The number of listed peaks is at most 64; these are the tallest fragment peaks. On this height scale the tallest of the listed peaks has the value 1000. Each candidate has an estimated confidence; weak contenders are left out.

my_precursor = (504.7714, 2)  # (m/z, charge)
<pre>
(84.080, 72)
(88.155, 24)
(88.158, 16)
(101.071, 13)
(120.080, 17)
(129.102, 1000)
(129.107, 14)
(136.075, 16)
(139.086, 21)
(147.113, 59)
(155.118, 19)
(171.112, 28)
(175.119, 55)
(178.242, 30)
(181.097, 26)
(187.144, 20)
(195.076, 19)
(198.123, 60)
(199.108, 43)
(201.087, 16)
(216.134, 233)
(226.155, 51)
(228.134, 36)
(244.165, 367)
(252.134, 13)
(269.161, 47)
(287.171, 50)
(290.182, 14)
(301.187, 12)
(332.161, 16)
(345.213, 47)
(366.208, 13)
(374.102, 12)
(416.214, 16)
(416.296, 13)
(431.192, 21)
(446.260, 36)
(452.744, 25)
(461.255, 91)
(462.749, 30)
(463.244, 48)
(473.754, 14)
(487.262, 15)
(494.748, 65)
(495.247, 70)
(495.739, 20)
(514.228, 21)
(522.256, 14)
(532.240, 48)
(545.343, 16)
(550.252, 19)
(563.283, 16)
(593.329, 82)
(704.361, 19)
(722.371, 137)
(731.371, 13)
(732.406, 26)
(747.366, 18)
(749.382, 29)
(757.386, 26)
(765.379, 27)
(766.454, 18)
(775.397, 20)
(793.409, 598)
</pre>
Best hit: SKAEFTTPK
Est. probability: 99%
Formula: C45H73N11O15 | Theoretical neutral mass: 1007.5288 Da | Bonds covered: 8 of 8 | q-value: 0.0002 | Measured neutral mass: 1007.528 Da | Residues the ladder does not order: none
Assignments: 84.08: imm K-NH3; 120.08: imm F; 129.10: y1-H2O; 147.11: y1; 198.12: b2-H2O; 199.11: b2-NH3; 201.09: internal AE; 216.13: b2; 226.16: y2-H2O; 244.17: y2; 269.16: b3-H2O; 287.17: b3; 345.21: y3; 416.21: b4; 446.26: y4; 452.74: y8-NH3++; 461.26: y8++; 563.28: b5; 593.33: y5; 704.36: y6-H2O; 722.37: y6; 747.37: b7-H2O; 765.38: b7; 775.40: y7-H2O; 793.41: y7

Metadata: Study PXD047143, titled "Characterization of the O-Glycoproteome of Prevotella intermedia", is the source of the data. Sample source (organism): Prevotella intermedia ATCC 25611 = DSM 20706. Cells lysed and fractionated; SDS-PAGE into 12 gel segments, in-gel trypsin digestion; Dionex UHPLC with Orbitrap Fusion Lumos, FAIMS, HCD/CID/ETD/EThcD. The sample: strain: ATCC 25611. The protease here was trypsin. Acquisition details: instrument Orbitrap Fusion Lumos, fragmentation HCD.